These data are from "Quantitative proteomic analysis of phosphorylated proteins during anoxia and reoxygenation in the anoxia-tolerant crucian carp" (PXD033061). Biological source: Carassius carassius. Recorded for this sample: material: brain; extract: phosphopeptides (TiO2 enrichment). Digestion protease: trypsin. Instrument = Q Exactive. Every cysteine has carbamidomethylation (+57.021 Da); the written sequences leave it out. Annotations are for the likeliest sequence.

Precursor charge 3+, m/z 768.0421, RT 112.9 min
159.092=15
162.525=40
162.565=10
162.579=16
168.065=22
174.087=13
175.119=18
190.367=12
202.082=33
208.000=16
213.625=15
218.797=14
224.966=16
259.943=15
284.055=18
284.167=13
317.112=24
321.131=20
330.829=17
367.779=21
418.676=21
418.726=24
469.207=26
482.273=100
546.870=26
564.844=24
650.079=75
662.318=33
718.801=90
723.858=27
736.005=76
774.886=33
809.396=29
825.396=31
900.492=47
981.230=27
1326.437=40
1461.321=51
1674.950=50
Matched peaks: 284.167 y2 +HK, 482.273 y4 +PT, 900.492 y8, 202.082 b2 +NS, 317.112 b3 +D, 174.087 a2
First choice: NSDVNMNVGELSAAFTAVPTHK
Confidence: 0.60
Precursor neutral mass: 2301.104 Da